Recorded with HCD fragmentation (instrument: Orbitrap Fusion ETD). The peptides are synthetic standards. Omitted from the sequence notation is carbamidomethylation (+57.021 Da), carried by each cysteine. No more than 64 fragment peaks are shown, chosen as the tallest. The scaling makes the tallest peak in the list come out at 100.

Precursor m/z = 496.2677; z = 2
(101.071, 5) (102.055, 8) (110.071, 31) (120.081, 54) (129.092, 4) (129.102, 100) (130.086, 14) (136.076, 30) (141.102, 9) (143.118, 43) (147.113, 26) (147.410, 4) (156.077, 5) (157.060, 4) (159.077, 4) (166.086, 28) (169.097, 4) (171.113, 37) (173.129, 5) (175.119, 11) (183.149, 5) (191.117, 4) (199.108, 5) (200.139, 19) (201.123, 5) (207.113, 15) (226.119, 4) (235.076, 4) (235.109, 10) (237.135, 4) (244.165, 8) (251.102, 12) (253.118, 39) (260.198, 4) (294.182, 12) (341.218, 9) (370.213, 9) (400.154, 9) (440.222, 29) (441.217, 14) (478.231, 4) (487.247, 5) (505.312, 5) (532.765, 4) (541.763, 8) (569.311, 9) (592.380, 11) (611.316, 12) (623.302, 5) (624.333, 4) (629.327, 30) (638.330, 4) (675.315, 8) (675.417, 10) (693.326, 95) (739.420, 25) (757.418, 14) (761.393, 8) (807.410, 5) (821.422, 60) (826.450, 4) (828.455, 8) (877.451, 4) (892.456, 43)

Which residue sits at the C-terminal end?
Phenylalanine, F.

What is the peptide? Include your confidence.
#1 VAKPPVM(ox)SF, 99%

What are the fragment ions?
693.326 y6; 821.422 y7; 120.081 imm(F); 143.118 a2; 892.456 y8; 253.118 y2; 171.113 b2; 629.327 y6-CH4SO; 166.086 y1; 739.420 b7; 200.139 internal AK; 757.418 y7-CH4SO; 441.217 internal PPVM(ox); 294.182 internal PPV; 592.380 b6; 235.109 y2-H2O; 675.417 b7-CH4SO; 400.154 y3; 370.213 b7^2; 675.315 y6-H2O; 828.455 y8-CH4SO; 235.076 internal M(ox)S; 826.450 b8

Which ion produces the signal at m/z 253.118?
m/z 253.118 = y2; the last 2 residues (SF), charge 1+.

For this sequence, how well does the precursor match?
Calculated m/z: 496.2677; error: 0.0 ppm.

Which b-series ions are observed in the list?
b2, b6, b7 and b8.